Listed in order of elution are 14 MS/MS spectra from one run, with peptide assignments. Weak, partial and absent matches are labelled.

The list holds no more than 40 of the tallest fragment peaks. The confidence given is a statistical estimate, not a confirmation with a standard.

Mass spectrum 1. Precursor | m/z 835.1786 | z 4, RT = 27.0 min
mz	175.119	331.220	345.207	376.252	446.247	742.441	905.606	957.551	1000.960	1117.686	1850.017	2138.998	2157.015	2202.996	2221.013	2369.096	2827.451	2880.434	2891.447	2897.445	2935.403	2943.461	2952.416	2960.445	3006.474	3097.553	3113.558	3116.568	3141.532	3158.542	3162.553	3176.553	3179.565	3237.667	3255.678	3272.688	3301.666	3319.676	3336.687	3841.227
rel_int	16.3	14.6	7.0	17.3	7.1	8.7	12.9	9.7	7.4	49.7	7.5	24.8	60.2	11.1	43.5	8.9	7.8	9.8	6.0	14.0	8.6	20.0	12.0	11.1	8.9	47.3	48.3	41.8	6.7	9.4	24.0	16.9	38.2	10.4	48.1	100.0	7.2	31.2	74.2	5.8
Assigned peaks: none made
Assignment: unidentified

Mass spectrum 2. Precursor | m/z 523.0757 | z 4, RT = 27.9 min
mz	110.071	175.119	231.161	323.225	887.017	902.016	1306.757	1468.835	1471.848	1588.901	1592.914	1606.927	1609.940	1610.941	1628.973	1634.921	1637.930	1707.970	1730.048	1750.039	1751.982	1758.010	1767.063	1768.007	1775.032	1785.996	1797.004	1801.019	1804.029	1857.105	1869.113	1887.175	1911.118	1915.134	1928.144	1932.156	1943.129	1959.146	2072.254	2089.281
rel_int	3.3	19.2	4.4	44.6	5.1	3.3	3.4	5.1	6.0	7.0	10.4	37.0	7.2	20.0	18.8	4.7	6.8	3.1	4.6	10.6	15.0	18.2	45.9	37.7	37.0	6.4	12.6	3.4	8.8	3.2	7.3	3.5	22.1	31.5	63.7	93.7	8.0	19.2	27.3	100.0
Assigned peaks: none made
Assignment: unassigned

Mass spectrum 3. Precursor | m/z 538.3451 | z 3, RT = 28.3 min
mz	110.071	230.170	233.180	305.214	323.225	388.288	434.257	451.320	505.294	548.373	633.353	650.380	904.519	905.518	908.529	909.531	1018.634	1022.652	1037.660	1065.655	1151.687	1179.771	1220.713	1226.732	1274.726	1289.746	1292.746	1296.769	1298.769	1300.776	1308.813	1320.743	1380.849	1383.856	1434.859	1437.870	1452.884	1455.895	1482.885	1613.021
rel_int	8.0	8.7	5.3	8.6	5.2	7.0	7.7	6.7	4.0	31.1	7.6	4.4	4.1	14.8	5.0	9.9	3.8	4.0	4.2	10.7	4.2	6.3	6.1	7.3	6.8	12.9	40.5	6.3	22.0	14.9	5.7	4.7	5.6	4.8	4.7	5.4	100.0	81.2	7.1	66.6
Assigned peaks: y1 = 451.320; y2 = 548.373; b4 = 633.353; b5 = 1065.655; a5 = 1037.660; precursor = 1613.021; tag ion = 305.214
Assignment: (+304.21)-AADAK(+304.21)PK(+304.21)
Reliability: uncertain

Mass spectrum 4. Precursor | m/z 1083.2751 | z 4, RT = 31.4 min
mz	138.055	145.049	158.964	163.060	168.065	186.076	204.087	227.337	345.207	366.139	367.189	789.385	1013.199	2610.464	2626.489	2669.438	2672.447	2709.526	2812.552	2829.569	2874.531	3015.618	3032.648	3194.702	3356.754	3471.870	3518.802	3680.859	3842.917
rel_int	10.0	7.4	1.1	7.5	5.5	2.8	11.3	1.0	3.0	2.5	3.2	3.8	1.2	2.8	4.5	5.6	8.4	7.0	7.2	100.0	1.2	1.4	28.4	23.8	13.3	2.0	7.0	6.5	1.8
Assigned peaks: none made
Assignment: unknown

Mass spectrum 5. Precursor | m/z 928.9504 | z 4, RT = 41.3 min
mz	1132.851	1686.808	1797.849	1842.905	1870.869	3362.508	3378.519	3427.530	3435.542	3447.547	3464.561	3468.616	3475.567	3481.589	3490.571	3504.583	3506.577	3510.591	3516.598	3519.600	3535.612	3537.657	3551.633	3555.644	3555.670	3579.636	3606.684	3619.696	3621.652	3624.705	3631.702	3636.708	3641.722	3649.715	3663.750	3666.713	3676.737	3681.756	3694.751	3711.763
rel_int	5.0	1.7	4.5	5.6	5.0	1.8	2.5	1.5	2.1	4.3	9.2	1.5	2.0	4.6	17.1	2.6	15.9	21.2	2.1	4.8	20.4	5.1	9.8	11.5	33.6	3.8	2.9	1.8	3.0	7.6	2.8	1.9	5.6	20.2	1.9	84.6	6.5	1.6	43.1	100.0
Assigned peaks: none made
Assignment: no peptide assigned

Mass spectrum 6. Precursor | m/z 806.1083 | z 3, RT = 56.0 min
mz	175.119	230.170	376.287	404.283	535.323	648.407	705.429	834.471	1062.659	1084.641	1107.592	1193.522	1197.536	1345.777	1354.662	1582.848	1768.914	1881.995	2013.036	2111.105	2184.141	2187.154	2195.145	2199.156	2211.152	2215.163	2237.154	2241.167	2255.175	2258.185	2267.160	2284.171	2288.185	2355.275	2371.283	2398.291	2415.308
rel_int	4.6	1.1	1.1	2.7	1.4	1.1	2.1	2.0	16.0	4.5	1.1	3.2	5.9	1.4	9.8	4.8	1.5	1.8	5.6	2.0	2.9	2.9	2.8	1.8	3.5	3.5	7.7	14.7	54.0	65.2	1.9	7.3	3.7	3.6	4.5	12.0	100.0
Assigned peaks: none made
Assignment: unknown

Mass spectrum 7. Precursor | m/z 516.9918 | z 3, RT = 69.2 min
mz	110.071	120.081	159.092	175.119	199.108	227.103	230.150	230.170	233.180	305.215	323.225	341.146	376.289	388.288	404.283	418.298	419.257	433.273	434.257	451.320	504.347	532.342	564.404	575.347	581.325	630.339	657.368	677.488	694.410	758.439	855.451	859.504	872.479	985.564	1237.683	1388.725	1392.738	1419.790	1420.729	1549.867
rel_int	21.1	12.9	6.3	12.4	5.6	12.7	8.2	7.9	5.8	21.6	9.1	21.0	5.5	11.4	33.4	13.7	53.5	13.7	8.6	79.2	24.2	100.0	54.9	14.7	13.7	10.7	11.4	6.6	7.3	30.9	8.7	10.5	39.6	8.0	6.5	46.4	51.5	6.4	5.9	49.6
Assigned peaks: y1 = 451.320; y2 = 564.404; y3 = 677.488; b5 = 758.439; b6 = 872.479; b7 = 985.564; b6-NH3 = 855.451; tag ion = 305.215
Assignment: (+304.21)-AVPEGNLLK(+304.21)
Reliability: favoured

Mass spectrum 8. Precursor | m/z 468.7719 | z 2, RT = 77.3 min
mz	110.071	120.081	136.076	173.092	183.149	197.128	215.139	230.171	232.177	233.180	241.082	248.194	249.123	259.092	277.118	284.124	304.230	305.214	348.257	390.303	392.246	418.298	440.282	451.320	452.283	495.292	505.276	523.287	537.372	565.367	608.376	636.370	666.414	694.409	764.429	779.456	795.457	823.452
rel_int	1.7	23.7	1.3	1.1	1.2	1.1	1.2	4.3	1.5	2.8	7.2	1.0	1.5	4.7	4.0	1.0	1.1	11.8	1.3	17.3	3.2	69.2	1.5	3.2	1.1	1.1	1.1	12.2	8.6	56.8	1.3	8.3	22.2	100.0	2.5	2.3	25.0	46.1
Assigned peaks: none made
Assignment: none found

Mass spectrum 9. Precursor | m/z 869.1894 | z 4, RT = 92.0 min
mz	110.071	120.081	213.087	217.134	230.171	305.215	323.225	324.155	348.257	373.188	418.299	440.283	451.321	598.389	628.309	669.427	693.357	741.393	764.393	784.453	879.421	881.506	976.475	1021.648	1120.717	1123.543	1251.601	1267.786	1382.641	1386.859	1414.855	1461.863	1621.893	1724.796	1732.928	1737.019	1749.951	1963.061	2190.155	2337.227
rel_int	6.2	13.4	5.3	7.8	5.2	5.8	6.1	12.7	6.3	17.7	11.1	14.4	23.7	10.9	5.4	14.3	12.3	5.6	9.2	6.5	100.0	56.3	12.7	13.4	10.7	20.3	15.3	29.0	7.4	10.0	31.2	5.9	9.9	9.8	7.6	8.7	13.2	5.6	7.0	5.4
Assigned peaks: none made
Assignment: unidentified

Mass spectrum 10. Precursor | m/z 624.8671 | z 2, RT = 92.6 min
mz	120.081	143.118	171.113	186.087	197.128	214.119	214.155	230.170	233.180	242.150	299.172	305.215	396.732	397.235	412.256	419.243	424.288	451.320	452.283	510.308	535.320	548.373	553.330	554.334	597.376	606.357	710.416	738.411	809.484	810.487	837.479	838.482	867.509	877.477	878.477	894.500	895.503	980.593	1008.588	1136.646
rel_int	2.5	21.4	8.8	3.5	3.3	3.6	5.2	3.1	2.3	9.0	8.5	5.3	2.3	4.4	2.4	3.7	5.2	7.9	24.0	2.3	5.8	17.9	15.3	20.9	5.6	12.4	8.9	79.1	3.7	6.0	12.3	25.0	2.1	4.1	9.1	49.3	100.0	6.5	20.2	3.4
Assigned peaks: none made
Assignment: unassigned

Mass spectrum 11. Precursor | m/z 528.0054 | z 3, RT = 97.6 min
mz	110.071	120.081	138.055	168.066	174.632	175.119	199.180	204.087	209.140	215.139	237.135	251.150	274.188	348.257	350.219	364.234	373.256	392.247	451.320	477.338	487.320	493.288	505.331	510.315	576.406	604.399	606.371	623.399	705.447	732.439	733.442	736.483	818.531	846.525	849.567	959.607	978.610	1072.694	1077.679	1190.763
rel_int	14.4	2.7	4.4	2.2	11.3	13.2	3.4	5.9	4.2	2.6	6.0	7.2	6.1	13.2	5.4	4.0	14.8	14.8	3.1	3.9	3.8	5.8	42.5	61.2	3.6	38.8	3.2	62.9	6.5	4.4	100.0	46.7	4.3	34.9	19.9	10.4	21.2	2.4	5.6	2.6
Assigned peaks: none made
Assignment: none found

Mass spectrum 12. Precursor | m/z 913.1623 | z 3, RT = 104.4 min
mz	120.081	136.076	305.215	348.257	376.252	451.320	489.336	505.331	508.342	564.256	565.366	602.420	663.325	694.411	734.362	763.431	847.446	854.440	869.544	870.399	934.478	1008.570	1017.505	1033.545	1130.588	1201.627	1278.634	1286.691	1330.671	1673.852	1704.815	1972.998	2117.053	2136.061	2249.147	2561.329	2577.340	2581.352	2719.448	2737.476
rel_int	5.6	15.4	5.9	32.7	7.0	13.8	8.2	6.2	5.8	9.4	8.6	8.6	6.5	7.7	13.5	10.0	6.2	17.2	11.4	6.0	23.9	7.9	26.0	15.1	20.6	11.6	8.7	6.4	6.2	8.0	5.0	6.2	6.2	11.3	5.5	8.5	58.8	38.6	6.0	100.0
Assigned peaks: none made
Assignment: no reliable match

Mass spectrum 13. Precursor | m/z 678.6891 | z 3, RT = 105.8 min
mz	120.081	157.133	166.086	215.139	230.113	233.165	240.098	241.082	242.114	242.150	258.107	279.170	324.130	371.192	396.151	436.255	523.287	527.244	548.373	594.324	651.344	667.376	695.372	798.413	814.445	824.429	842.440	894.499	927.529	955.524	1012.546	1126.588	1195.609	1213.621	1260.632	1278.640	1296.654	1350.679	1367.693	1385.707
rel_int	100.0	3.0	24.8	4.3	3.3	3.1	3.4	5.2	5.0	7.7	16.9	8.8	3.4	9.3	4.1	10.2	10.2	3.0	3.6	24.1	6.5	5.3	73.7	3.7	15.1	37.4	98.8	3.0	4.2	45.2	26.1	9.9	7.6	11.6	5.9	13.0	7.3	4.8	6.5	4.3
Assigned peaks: none made
Assignment: no confident match

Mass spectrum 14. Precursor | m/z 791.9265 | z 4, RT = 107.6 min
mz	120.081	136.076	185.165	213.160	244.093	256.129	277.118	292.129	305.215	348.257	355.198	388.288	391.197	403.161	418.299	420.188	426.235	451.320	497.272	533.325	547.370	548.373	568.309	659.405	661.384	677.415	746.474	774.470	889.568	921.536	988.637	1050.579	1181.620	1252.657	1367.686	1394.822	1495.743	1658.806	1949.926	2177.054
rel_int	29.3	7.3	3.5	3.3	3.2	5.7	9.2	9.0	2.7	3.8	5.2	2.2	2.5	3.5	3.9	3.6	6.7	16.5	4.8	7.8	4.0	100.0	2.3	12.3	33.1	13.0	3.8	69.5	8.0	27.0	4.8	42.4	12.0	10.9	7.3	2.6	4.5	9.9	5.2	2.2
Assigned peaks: y1 = 451.320; y2 = 548.373; y3 = 677.415; y5 = 889.568; y6 = 988.637; b1 = 418.299; b2 = 533.325; b3 = 661.384; b4 = 774.470; b5 = 921.536; b6 = 1050.579; b7 = 1181.620; b8 = 1252.657; b9 = 1367.686; b10 = 1495.743; b11 = 1658.806; b13 = 1949.926; b15 = 2177.054; y3-H2O = 659.405; a4 = 746.474; int(VL-CO) = 185.165; int(VL) = 213.160; int(DQ) = 244.093; int(FE) = 277.118; int(QY) = 292.129; int(YQV) = 391.197; int(QYQ) = 420.188; imm. F = 120.081; imm. Y = 136.076; tag ion = 305.215
Assignment: (+304.21)-LDQLFEMADQYQYQVVLVEPK(+304.21)
Reliability: secure
Bonds covered: 17 of 20

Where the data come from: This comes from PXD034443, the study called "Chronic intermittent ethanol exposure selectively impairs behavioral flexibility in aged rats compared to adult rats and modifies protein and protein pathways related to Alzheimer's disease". Sample species: Rattus norvegicus. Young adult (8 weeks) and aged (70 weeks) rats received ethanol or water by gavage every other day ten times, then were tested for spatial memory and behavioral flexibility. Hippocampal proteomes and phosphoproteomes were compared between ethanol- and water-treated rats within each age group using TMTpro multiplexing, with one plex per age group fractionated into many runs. Experimental condition: material: hippocampus; time: aged (70 weeks old at start); tmt mix: ethanol gavage and water gavage rats; fraction: 8. The peptides result from digestion with trypsin. Spectra were acquired on Q Exactive HF.